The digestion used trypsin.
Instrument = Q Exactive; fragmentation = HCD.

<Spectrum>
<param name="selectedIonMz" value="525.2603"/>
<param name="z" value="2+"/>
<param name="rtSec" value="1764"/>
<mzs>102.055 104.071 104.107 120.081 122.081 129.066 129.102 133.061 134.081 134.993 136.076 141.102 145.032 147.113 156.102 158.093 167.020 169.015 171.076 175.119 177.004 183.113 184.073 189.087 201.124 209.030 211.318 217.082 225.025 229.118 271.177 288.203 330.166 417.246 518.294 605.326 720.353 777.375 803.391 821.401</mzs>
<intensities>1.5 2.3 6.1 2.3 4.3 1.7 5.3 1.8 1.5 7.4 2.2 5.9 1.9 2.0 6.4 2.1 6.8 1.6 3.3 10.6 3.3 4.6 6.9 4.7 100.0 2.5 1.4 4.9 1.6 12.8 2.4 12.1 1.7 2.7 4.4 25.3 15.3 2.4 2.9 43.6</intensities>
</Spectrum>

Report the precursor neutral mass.
Using (m/z − 1.00728) × 2, the mass is 1048.506 Da.

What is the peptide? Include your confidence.
DITDSTELR - 99%

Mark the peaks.
175.119 y1
288.203 y2
417.246 y3
518.294 y4
605.326 y5
720.353 y6
821.401 y7
229.118 b2
330.166 b3
158.093 y1-NH3
271.177 y2-NH3
803.391 y7-H2O
201.124 a2
171.076 internal ST-H2O
189.087 internal ST
217.082 internal TD
102.055 Imm-E

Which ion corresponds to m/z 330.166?
The annotation at m/z 330.166 is b3, which stands for the first 3 residues (DIT), charge 1+.